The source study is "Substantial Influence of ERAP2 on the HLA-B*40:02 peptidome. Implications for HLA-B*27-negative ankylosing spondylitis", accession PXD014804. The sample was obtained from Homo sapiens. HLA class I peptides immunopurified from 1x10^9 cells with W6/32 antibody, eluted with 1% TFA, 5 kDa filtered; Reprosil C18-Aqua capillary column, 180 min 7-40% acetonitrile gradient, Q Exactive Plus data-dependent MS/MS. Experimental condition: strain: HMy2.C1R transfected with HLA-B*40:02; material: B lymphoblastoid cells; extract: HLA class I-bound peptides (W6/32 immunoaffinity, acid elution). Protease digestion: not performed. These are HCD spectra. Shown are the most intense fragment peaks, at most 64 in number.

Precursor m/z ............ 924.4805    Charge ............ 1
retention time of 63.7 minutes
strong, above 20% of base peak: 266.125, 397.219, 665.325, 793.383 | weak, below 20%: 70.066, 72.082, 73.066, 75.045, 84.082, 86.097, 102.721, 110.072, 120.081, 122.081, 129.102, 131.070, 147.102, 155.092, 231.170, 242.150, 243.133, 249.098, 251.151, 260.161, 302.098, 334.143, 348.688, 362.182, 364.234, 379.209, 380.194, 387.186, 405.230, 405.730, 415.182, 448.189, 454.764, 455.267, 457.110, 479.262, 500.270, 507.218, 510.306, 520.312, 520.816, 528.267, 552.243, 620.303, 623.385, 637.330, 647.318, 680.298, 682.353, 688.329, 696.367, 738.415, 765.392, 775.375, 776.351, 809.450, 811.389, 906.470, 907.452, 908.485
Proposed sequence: GEDIIHQL [0.99]
PTMs: none; Formula: C40H65N11O14; Monoisotopic mass: 923.4712 Da; Precursor mass error: +2.1 ppm; Cleavages seen: 6 of 7; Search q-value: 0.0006; Protein: WD repeat-containing protein 75 (WDR75, Q8IWA0)
Fragment matches: y3 (397.22), b6 (665.33), b7 (793.38), internal-HQ (266.13), imm H (110.07), b4 (415.18), a6 (637.33), y4 (510.31), imm L/I (86.10), prec-NH3 (907.45), b3 (302.10), a4 (387.19), b5 (528.27), y2 (260.16), y3-H2O (379.21), internal-IH (251.15), prec-H2O (906.47), y5 (623.39), a5 (500.27), y2-H2O (242.15), y6 (738.42), b6-H2O (647.32), a7 (765.39), internal-IIH (364.23), internal-DIIH (479.26), b7-NH3 (776.35), b7-H2O (775.38)